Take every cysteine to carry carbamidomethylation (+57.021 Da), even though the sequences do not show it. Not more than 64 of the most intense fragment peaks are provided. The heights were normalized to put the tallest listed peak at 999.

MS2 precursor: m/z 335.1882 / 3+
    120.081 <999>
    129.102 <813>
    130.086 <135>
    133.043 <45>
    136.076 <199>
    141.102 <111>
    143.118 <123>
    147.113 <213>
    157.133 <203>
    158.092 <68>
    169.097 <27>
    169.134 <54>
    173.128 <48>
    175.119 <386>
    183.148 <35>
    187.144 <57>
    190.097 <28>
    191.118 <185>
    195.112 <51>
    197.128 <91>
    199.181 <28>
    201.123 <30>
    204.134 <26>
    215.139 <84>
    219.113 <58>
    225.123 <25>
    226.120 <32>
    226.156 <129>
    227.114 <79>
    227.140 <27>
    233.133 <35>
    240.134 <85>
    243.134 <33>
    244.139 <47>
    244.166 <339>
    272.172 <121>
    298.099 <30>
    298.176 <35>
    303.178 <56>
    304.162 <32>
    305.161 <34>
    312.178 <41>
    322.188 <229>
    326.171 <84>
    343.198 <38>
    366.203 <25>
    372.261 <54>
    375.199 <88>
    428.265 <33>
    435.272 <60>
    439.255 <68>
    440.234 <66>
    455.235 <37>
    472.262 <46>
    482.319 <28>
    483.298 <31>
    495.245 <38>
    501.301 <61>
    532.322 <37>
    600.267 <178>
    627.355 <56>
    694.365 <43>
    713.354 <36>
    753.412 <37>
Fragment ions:
  129.102 y1-H2O
  130.086 y1-NH3
  147.113 y1
  197.128 b2-CH4SO
  226.156 y2-H2O
  227.140 y2-NH3
  233.133 a2
  244.166 y2
  326.171 b3-CH4SO
  372.261 y3
  439.255 b4-CH4SO
  483.298 y4-H2O
  501.301 y4
Candidates:
1. M(ox)IEIEKPK, 0.90
Modified residues: oxidation on M1
Chemical formula: C44H78N10O14S
Bond coverage: 4 of 7
Neutral mass: 1002.543 Da

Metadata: Proteolysis was carried out with trypsin. How were the spectra acquired? On Q Exactive HF, using HCD.